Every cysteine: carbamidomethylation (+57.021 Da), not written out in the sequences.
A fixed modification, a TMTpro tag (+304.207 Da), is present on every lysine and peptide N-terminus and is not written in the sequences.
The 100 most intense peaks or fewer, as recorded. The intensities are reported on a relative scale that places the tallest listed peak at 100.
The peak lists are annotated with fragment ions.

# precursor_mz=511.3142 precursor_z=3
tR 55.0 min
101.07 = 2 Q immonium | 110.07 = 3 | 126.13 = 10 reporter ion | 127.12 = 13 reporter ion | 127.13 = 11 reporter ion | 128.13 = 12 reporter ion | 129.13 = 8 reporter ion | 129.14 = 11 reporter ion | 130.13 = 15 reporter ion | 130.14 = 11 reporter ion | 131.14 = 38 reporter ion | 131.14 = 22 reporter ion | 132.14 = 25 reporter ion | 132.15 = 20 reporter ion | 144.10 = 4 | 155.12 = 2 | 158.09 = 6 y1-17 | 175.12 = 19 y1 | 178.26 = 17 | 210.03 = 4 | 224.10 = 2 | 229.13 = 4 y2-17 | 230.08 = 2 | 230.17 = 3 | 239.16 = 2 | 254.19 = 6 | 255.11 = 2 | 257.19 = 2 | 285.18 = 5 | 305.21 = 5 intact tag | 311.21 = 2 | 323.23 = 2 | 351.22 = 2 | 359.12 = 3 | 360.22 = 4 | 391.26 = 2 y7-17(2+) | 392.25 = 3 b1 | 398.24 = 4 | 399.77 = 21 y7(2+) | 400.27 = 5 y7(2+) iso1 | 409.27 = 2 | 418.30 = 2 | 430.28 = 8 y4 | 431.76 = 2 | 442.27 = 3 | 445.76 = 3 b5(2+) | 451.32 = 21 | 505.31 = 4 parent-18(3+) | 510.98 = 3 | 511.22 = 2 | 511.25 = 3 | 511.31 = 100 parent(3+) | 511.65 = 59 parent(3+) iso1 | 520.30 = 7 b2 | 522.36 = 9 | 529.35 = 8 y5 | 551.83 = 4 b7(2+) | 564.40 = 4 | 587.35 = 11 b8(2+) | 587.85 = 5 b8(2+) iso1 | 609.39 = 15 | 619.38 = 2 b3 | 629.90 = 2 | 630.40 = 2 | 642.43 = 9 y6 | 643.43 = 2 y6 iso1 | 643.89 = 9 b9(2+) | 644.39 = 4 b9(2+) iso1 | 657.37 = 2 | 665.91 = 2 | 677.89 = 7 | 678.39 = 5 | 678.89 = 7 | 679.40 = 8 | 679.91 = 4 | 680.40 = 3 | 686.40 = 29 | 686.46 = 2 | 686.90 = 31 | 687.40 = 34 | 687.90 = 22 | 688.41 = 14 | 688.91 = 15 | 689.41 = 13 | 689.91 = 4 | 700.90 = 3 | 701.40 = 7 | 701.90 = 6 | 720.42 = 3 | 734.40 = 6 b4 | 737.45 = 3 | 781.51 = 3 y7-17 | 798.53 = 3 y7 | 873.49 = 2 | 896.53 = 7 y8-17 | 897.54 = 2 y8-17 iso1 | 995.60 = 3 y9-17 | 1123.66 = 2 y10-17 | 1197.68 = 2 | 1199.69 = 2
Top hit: SQVDRLVALAR (99%)
Mods: only the fixed ones; Molecular formula: C60[13C]7H119N19[15N]2O19; Explained intensity: 59%; Cleavages seen: 10 of 10; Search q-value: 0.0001; Source protein: Isochorismatase domain-containing protein 2A (Isoc2a, P85094); Species: Mus musculus; Observed mass: 1530.921 Da; Order not fixed by the main ion series: none

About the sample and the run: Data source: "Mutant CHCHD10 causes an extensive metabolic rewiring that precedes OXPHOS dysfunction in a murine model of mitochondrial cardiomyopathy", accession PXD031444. Organism of origin: Mus musculus. Conditions of this sample: material: heart. Proteolysis was carried out with trypsin. Setup: Orbitrap Fusion Lumos, HCD.